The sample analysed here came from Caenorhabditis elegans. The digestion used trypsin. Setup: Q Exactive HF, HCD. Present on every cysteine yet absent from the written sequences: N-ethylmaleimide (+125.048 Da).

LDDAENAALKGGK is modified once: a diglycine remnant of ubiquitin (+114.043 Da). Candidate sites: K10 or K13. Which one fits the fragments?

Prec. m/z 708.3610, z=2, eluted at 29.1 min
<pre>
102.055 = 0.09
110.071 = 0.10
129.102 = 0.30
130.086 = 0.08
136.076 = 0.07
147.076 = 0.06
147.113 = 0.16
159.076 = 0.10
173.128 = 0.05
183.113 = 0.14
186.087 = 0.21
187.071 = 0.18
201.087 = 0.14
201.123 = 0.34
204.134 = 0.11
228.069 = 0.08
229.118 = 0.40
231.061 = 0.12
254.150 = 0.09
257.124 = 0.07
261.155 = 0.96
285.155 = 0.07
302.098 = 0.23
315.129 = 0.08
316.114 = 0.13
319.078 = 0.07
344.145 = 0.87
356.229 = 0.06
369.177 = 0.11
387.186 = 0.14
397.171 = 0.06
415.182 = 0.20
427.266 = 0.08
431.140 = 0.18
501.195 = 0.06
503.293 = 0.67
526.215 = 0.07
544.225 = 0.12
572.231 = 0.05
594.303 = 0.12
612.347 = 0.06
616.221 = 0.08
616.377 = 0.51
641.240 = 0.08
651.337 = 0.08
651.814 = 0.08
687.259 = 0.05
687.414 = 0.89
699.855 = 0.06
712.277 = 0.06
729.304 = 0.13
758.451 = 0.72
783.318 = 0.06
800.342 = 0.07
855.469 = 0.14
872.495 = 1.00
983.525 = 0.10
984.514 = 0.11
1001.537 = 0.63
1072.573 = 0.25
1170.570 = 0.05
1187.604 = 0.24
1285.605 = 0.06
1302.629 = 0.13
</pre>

The answer is K10, corresponding to LDDAENAALK[+114.0429]GGK. There is a fit between y1+ at 147.113 and y2+ at 204.134 and K10, and none between y1+ at 147.113 and y2+ at 204.134 and K13.

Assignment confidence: 0.99
Peak annotations:
ion	m/z
y1+	147.113
y2+	204.134
y3+	261.155
y4+	503.293
y5+	616.377
y6+	687.414
y7+	758.451
y8+	872.495
y9+	1001.537
y10+	1072.573
y11+	1187.604
y11++	594.303
y12+	1302.629
y12++	651.814
b2+	229.118
b3+	344.145
b4+	415.182
b5+	544.225
b7+	729.304
b8+	800.342
y1-H2O+	129.102
y1-NH3+	130.086
y8-NH3+	855.469
y9-H2O+	983.525
y9-NH3+	984.514
y11-NH3+	1170.570
y12-NH3+	1285.605
b4-H2O+	397.171
b5-H2O+	526.215
b6-NH3+	641.240
b7-NH3+	712.277
b8-NH3+	783.318
a2+	201.123
a4+	387.186
internal DA-CO	159.076
internal NA	186.087
internal DA	187.071
internal AE	201.087
internal DD	231.061
internal NAA	257.124
internal DDA	302.098
internal AEN	315.129
internal DAE	316.114
internal LK[+114.0429]	356.229
internal ALK[+114.0429]	427.266
internal DDAE	431.140
imm. E	102.055